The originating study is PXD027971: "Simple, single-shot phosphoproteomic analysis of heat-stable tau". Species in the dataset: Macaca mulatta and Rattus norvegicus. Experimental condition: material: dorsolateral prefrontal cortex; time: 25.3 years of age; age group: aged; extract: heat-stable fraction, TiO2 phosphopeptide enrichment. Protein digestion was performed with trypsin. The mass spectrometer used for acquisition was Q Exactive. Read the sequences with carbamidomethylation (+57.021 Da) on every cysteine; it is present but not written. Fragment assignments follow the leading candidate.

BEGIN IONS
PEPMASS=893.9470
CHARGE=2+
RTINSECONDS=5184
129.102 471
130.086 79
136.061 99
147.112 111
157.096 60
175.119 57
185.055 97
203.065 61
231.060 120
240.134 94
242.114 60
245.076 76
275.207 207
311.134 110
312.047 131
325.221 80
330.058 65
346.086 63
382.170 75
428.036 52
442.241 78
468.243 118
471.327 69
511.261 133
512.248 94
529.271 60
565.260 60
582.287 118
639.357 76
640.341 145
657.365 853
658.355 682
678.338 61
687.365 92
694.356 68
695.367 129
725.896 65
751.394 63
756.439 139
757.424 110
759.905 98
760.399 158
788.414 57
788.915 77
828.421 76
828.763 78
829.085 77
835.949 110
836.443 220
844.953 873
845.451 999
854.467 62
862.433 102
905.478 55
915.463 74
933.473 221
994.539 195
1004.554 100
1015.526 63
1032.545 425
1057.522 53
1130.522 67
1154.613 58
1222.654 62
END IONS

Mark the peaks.
845.45 = parent-H3PO4²⁺ iso1; 844.95 = parent-H3PO4²⁺; 657.37 = y7; 129.10 = y1-H2O; 1032.55 = b10-H3PO4; 933.47 = b9-H3PO4; 275.21 = y2; 994.54 = y10; 640.34 = y7-NH3; 756.44 = y8; 511.26 = PGGGNK internal; 695.37 = b7-H3PO4; 582.29 = b6-H3PO4; 468.24 = b5-H3PO4; 147.11 = y1; 759.91 = y15-H3PO4²⁺; 240.13 = b3-H3PO4; 130.09 = y1-NH3; 788.92 = y16-H3PO4²⁺ iso1; 1130.52 = b10; 788.41 = y16-H3PO4²⁺

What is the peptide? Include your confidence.
IGS(+79.97)LDNITHVPGGGNKK
Posterior probability: 99%